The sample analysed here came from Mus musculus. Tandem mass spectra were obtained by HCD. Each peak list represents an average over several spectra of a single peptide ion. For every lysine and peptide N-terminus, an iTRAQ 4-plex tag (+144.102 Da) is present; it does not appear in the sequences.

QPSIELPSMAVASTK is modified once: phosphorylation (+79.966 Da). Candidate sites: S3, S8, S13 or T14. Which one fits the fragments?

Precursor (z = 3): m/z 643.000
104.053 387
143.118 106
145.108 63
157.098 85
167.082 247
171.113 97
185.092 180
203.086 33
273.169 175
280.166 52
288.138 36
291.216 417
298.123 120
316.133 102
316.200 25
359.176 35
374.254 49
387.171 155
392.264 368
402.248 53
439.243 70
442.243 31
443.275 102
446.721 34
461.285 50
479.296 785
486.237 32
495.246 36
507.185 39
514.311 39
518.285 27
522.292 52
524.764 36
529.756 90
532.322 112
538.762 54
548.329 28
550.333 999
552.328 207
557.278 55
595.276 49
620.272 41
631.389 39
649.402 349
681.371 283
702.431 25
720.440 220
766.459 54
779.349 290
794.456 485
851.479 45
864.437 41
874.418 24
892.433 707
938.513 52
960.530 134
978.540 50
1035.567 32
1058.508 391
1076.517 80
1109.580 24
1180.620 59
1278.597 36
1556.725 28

With the modification at S3, the peptide reads QPS[Phospho]IELPSMAVASTK. Take b(5) at 779.349, b(6) at 892.433 and y(8) at 938.513: this evidence fits S3 and not S8. y(3) at 479.296, y(4) at 550.333 and b(6) at 892.433 will fit S3 but will not fit S13. Take y(3) at 479.296, y(4) at 550.333 and b(6) at 892.433: this evidence fits S3 and not T14.

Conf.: 99%
Identified fragments:
| m/z | ion |
|---|---|
| 104.053 | imm M |
| 143.118 | int AV-CO |
| 145.108 | cleaved tag |
| 157.098 | int PS-CO |
| 167.082 | int PS-H2O |
| 171.113 | int AV |
| 185.092 | int PS |
| 203.086 | int MA |
| 273.169 | b(1) |
| 291.216 | y(1) |
| 298.123 | int PSM-H2O |
| 316.133 | int PSM |
| 316.200 | y(5)-H2O^2 |
| 374.254 | y(2)-H2O |
| 387.171 | int PSMA |
| 392.264 | y(2) |
| 439.243 | b(3)-H3PO4 |
| 461.285 | y(3)-H2O |
| 479.296 | y(3) |
| 486.237 | int PSMAV |
| 507.185 | int PS[Phospho]IE |
| 518.285 | y(9)^2 |
| 532.322 | y(4)-H2O |
| 550.333 | y(4) |
| 552.328 | b(4)-H3PO4 |
| 557.278 | int PSMAVA |
| 620.272 | int PS[Phospho]IEL |
| 631.389 | y(5)-H2O |
| 649.402 | y(5) |
| 681.371 | b(5)-H3PO4 |
| 702.431 | y(6)-H2O |
| 720.440 | y(6) |
| 779.349 | b(5) |
| 794.456 | b(6)-H3PO4 |
| 851.479 | y(7) |
| 864.437 | a(6) |
| 874.418 | b(6)-H2O |
| 892.433 | b(6) |
| 938.513 | y(8) |
| 978.540 | b(8)-H3PO4 |
| 1035.567 | y(9) |
| 1058.508 | b(8)-H2O |
| 1076.517 | b(8) |
| 1109.580 | b(9)-H3PO4 |
| 1180.620 | b(10)-H3PO4 |
| 1278.597 | b(10) |